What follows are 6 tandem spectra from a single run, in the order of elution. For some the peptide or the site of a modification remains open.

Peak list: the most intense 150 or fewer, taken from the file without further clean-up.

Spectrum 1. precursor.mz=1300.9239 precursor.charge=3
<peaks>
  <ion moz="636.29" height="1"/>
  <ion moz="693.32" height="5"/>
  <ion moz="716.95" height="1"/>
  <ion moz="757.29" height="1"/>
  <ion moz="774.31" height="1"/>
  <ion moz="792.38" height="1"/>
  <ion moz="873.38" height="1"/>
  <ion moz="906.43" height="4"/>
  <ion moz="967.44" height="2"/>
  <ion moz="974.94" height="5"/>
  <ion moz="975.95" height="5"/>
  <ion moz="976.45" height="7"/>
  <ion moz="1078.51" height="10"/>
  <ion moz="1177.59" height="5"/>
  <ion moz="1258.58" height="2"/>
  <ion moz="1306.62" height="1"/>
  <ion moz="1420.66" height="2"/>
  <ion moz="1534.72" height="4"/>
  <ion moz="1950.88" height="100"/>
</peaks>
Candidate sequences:
* SNGELQDQYQRPSTMQSPNSEMLSSSEPTEPEVFA (confidence 50%)
* C(cam)DEC(cam)GPVLHVEC(cam)ALGSFRNMRQGYTFMTQHGNK as its M+1 isotope (confidence 10%)
Annotated peaks (top candidate): y7 792.38 | b17 1950.88 | b17^2+ 975.95 | b17-NH3^2+ 967.44 | b17^2+ 13C 976.45

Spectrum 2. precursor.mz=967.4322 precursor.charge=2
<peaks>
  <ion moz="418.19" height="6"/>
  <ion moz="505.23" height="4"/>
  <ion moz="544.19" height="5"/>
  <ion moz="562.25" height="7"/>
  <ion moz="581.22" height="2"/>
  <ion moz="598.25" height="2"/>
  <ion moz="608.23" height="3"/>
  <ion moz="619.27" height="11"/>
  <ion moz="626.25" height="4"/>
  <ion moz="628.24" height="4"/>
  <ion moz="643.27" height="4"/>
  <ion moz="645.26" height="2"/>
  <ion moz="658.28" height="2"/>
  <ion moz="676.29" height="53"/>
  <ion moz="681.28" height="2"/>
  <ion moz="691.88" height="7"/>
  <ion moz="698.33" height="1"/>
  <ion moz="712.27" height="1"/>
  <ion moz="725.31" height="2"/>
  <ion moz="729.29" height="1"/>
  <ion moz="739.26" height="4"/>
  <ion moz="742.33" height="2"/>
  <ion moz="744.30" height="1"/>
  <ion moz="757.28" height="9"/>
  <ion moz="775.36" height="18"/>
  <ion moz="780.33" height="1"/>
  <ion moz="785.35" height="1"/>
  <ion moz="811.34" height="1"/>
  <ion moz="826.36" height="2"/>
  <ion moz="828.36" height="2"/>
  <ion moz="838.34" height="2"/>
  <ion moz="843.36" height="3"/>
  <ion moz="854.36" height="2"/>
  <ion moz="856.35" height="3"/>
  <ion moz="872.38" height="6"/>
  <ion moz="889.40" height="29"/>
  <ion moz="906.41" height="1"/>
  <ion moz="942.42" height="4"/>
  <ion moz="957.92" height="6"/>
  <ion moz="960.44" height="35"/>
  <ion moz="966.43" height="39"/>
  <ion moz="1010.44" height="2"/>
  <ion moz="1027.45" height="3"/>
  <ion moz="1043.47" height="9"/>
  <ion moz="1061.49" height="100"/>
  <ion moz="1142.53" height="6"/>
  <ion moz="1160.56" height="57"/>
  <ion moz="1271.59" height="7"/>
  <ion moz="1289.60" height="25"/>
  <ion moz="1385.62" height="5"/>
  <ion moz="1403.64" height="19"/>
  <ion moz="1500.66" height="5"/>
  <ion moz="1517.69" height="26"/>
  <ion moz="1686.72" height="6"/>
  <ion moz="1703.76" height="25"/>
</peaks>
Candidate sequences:
* MVGENNEVTANVGGGSSSN(-nh3)K (confidence 70%)
Annotated peaks: y4 418.19 | y5 505.23 | y6 562.25 | y7 619.27 | y8 676.29 | y9 775.36 | y10 889.40 | y11 960.44 | y12 1061.49 | y13 1160.56 | y14 1289.60 | y15 1403.64 | y16 1517.69 | y18 1703.76 | b6 645.26 | y8-H2O 658.28 | y10-NH3 872.38 | y11-H2O 942.42 | y12-H2O 1043.47 | y14-H2O 1271.59 | y15-H2O 1385.62 | y16-NH3 1500.66 | y18-NH3 1686.72 | b6-NH3 628.24 | b7-NH3 757.28 | b8-NH3 856.35 | b10-H2O 1027.45

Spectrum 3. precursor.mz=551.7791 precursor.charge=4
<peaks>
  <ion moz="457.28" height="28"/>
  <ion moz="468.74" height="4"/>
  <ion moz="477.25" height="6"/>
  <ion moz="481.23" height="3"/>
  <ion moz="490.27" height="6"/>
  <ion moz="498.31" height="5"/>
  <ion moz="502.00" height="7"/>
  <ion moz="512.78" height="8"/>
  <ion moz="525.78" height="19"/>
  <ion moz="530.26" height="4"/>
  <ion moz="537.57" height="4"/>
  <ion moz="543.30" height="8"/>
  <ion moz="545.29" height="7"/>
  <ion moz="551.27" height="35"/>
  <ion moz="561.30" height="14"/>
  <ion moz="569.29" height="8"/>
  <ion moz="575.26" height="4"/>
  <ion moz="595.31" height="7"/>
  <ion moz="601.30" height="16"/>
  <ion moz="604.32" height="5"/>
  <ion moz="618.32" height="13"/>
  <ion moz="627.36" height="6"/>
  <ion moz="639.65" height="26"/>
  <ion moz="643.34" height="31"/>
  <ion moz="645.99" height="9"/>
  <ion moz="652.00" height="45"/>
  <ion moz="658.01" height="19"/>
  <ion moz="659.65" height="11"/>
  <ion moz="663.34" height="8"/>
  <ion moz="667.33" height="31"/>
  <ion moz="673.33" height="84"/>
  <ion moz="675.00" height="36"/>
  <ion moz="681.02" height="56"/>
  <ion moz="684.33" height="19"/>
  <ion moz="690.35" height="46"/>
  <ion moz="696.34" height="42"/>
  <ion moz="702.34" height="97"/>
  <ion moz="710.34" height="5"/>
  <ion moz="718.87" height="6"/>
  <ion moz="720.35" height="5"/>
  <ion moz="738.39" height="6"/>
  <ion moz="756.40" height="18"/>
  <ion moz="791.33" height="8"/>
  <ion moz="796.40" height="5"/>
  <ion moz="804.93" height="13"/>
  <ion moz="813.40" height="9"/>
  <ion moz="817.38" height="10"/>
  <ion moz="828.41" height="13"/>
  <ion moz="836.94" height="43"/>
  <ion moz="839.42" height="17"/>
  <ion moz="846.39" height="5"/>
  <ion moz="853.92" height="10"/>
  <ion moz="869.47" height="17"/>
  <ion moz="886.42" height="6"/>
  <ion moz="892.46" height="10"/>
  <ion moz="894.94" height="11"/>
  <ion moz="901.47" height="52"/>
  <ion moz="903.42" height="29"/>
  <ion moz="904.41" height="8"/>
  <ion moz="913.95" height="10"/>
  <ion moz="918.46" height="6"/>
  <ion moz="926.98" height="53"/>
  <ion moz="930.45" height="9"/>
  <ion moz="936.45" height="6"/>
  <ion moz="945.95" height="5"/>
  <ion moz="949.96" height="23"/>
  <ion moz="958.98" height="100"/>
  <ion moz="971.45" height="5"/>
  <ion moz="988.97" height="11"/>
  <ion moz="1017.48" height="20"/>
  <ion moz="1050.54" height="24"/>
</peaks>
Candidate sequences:
* VSTDESDRLLK(cam)M(ox)EETLHK (confidence 50%)
* VSTDESD(cam)RLLKM(ox)EETLHK (confidence 10%)
* VSTDESDRLLKM(ox)E(cam)ETLHK (confidence 5%)
Annotated peaks (top candidate): y4 498.31 | y5 627.36 | y6 756.40 | y7 903.42 | y9^2+ 601.30 | y13^2+ 836.94 | y14^2+ 901.47 | y15^2+ 958.98 | y15^3+ 639.65 | y16^3+ 673.33 | y17^3+ 702.34 | b15^2+ 904.41 | y6-H2O 738.39 | y7-CH4SO 839.42 | y14-CH4SO^2+ 869.47 | y14-H2O^2+ 892.46 | y15-CH4SO^2+ 926.98 | y15-H2O^2+ 949.96

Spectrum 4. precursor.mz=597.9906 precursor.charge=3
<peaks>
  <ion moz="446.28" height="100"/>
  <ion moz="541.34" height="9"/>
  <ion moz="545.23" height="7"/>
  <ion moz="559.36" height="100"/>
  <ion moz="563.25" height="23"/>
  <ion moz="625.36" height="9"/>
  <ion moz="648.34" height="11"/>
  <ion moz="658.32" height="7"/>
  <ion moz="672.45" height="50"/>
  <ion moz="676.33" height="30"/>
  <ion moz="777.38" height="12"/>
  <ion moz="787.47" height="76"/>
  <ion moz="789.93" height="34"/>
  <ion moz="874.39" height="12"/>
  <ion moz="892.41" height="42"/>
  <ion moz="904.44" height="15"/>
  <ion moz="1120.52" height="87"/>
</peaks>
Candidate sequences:
* TDKW(diox)ITDLDLLTGLR (confidence 85%)
Annotated peaks: y4 446.28 | y5 559.36 | y6 672.45 | y7 787.47 | b4 563.25 | b5 676.33 | b6 777.38 | b7 892.41 | b9 1120.52 | y5-H2O 541.34 | b4-H2O 545.23 | b5-H2O 658.32 | b7-H2O 874.39 | a5 648.34

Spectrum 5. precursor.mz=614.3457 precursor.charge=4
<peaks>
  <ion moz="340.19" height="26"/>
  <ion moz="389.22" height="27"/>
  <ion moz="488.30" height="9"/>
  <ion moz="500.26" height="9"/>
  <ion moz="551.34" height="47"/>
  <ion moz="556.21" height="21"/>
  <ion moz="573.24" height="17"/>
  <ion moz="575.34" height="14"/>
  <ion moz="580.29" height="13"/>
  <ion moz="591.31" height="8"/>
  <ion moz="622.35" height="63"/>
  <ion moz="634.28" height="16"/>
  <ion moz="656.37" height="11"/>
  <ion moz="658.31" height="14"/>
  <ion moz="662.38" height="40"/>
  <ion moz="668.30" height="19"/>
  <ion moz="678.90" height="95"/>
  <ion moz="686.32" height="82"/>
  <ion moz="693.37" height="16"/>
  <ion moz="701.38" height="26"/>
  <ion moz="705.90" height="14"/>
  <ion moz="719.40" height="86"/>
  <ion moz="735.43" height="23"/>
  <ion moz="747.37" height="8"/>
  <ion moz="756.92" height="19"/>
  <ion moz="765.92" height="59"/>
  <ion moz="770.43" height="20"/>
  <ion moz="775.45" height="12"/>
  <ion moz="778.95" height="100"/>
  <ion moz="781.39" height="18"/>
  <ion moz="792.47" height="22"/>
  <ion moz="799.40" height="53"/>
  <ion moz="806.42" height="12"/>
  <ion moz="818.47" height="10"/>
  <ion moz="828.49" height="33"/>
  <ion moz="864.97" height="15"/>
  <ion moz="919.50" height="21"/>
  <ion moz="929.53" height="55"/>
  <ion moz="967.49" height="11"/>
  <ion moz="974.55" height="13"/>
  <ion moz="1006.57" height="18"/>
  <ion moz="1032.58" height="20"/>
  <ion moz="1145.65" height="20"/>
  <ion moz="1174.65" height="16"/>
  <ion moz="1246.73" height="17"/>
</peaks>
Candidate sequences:
* QW(diox)PELIVSLLSNIHQLPAHVK (confidence 85%)
Annotated peaks: y5 551.34 | y7 792.47 | y8 929.53 | y11^2+ 622.35 | y12^2+ 678.90 | y13^2+ 735.43 | y14^2+ 778.95 | y15^2+ 828.49 | b4 573.24 | b5 686.32 | b6 799.40 | y7-NH3 775.45 | y14-NH3^2+ 770.43 | b4-NH3 556.21 | b5-H2O 668.30 | b6-H2O 781.39 | b8-H2O 967.49 | int. PEL 340.19

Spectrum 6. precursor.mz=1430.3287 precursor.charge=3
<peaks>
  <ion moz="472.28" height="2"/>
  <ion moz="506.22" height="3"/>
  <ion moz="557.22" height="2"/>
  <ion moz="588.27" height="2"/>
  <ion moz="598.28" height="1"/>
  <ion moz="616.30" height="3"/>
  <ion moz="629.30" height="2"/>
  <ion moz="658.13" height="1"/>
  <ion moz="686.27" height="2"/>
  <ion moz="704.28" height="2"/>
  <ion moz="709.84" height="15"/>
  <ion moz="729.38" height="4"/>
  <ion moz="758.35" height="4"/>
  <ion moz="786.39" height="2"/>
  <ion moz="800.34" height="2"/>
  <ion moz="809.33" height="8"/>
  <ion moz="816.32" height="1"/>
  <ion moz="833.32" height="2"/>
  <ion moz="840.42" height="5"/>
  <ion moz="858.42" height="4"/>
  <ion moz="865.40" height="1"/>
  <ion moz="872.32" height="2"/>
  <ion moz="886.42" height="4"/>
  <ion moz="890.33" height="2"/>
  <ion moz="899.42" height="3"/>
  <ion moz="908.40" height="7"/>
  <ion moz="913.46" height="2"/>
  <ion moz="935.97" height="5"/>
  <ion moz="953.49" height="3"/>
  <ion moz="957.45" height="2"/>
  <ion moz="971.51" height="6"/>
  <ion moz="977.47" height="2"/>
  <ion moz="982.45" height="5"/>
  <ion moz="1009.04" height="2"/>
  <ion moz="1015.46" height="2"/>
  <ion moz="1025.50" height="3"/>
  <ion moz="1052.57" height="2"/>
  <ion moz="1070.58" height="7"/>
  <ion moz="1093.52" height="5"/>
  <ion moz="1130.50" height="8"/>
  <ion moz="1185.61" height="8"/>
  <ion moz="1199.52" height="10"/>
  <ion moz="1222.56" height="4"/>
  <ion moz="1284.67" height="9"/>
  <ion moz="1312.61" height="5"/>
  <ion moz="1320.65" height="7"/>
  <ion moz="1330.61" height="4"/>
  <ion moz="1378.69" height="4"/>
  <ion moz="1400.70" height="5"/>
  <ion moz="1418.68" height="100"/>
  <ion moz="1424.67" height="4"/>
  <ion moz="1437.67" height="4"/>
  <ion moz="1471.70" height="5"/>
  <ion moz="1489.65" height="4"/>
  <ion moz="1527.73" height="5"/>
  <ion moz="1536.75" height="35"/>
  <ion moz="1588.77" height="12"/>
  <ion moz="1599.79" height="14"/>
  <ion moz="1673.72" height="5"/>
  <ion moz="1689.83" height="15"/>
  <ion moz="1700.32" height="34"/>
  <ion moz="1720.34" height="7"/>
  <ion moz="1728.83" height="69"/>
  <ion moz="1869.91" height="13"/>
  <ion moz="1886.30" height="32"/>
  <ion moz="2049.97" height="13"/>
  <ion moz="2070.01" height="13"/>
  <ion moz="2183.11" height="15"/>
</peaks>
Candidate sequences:
* AESETGEEGPMVTESDIQHIVSSWTGIPVEK(cam)VSTDESDR (confidence 40%)
Annotated peaks: y4 506.22 | y7 809.33 | y8 908.40 | y9 1093.52 | y10 1222.56 | y12 1418.68 | y12^2+ 709.84 | y14 1588.77 | y15 1689.83 | y18 2049.97 | y18^2+ 1025.50 | y23^2+ 1320.65 | y27^2+ 1536.75 | y30^2+ 1700.32 | y31^2+ 1728.83 | b7 704.28 | b8 833.32 | b9 890.33 | y14-NH3^2+ 786.39 | y27-H2O^2+ 1527.73 | y31-NH3^2+ 1720.34 | b6-H2O 557.22 | b7-H2O 686.27 | b9-H2O 872.32 | precursor-NH3^3+ 1424.67

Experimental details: Sample origin: Arabidopsis thaliana. The proteins were cleaved with trypsin. Source instrument: Q Exactive.